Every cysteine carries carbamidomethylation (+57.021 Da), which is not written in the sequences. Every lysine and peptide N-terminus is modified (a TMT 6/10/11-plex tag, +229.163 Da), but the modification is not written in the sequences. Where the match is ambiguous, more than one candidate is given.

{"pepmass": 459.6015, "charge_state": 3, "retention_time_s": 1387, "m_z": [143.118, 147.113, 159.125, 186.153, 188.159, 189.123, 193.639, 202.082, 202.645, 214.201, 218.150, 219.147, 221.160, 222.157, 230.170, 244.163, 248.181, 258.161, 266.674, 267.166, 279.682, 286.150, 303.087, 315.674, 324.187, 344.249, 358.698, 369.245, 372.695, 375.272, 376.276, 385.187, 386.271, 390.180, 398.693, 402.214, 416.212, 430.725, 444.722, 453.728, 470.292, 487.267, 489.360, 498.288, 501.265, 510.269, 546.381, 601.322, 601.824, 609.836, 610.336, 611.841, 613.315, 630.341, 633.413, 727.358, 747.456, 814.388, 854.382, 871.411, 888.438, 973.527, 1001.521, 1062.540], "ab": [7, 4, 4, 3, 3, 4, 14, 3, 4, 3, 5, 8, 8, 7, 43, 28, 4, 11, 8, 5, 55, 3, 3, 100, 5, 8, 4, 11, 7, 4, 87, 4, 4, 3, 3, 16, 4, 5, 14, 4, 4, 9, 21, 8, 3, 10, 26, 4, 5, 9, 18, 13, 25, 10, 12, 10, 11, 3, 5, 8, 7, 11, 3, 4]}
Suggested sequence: REDNSGLK
ID confidence: 99%
Formula: C52[13C]8H103N15[15N]2O19; Theoretical neutral mass: 1375.7825 Da; Intensity explained: 59%; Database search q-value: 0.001; From protein: DNA/RNA-binding protein ALBA2 (ALBA2, Q8IDN4); Protein's organism: Plasmodium falciparum; Observed mass: 1375.783 Da; Stretches of unproven order: none
Labelled peaks:
* 315.674 = b_3^2
* 376.276 = y_1
* 230.170 = cleaved tag
* 546.381 = y_3
* 613.315 = b_3-17
* 489.360 = y_2
* 193.639 = b_1^2
* 444.722 = b_6^2
* 633.413 = y_4
* 747.456 = y_5
* 973.527 = a_7
* 258.161 = b_2^2
* 727.358 = b_4-17
* 630.341 = b_3
* 498.288 = b_2-17
* 871.411 = b_6-17
* 888.438 = b_6
* 372.695 = b_4^2
* 416.212 = b_5^2
* 386.271 = b_1
* 814.388 = b_5-17
* 501.265 = b_7^2
* 1001.521 = b_7
* 202.082 = internal NS

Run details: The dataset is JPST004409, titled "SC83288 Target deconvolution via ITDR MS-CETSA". Sample origin: Plasmodium falciparum. Proteins were subjected to digestion with trypsin. The peptide ions were fragmented by HCD; the mass spectrometer was Q Exactive.